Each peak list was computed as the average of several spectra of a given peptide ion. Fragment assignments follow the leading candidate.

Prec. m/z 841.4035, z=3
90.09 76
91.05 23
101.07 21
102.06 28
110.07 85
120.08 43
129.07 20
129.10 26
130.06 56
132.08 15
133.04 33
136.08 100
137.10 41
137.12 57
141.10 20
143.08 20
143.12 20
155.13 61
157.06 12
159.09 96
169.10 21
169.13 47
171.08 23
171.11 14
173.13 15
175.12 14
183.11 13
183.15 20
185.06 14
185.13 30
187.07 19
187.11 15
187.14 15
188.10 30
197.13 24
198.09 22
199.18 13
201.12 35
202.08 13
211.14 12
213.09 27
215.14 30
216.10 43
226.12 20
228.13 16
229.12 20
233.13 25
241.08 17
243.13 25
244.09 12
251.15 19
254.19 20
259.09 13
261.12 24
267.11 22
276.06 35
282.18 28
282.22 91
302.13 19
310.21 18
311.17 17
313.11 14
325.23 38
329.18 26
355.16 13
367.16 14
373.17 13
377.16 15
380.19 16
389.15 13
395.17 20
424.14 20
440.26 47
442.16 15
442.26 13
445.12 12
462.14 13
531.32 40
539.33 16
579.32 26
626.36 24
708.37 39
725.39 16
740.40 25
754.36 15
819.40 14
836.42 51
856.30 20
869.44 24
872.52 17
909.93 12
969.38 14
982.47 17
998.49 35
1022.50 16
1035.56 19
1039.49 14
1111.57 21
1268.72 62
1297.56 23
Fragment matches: 155.13 (y1 +K[Label:13C(6)15N(2)]) | 254.19 (y2 +V) | 325.23 (y3 +A) | 440.26 (y4 +D) | 539.33 (y5 +V) | 626.36 (y6 +S) | 740.40 (y7 +N) | 869.44 (y8 +E) | 998.49 (y9 +E) | 1111.57 (y10 +L) | 216.10 (b2 +NT) | 329.18 (b3 +L) | 442.26 (b4 +L) | 579.32 (b5 +H) | 708.37 (b6 +E) | 836.42 (b7 +Q) | 1022.50 (b8 +W) | 137.12 (y1-H2O) | 198.09 (b2-H2O) | 311.17 (b3-H2O) | 819.40 (b7-NH3) | 188.10 (a2) | 302.13 (internal-SVD) | 373.17 (internal-SVDA) | 377.16 (internal-HEQ-H2O) | 380.19 (internal-LHE) | 395.17 (internal-HEQ) | 101.07 (imm Q) | 102.06 (imm E) | 110.07 (imm H) | 159.09 (imm W)
Rank 1: NTLLHEQWC[Carboxymethyl]DLLEENSVDAVK[Label:13C(6)15N(2)] (prob. 0.99)
Modifications: carboxymethylation on C9 and a heavy SILAC label on K21
Molecular formula: C102[13C]6H168N26[15N]2O39S
Monoisotopic mass: 2521.1886 Da
Share of listed intensity explained: 37%
Stretches of unproven order: N1-T2, C9-L11

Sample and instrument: Species of origin: Escherichia coli. Fragmentation = HCD.